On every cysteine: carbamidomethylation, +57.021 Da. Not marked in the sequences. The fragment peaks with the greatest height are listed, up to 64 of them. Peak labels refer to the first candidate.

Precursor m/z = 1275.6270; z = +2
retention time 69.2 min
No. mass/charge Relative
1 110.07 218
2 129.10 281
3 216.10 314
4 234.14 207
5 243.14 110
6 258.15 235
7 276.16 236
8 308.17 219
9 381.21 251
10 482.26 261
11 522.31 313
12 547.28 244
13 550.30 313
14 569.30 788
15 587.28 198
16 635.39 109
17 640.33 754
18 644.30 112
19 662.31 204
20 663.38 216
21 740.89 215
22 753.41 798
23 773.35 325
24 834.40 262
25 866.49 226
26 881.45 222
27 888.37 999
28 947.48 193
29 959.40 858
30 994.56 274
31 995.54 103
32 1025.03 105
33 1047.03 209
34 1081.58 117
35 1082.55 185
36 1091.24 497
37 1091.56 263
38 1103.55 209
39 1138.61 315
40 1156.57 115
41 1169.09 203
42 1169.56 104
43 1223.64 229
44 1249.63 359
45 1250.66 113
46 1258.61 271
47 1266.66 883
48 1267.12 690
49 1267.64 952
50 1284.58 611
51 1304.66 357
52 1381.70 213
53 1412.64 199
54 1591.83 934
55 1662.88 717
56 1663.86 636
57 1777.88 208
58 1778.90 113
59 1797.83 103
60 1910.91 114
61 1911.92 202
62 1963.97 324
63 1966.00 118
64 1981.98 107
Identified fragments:
- y2, 234.14
- y3, 381.21
- y4, 482.26
- y5, 569.30
- y6, 640.33
- y7, 753.41
- y8, 866.49
- y10, 994.56
- y11, 1081.58
- y12, 1138.61
- y13, 1266.66
- y14, 1381.70
- y16, 1591.83
- y17, 1662.88
- y18, 1777.88
- y20, 1963.97
- y22^2+, 1103.55
- b2, 216.10
- b5, 587.28
- b6, 644.30
- b7, 773.35
- b8, 888.37
- b9, 959.40
- b11, 1169.56
- b12, 1284.58
- b13, 1412.64
- b18, 1797.83
- b19, 1910.91
- y1-H2O, 129.10
- y13-NH3, 1249.63
- p-NH3^2+, 1267.12
- b19 M+1, 1911.92
Likeliest peptide: SQENKGEDAPLDQGSGAILASTFSK
Posterior probability: 99%
Not ruled out: n/a
Elemental formula: C107H172N30O42
Calculated monoisotopic mass: 2549.2245 Da
Share of listed intensity explained: 62%
Bond coverage: 19 of 24
Measured neutral mass: 2549.239 Da
Stretches of unproven order: S1-Q2, N4-K5, P10-L11, G16-A17, S24-K25

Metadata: The sample derives from Homo sapiens. Peptides were generated by digestion with trypsin. The spectra were recorded with HCD fragmentation.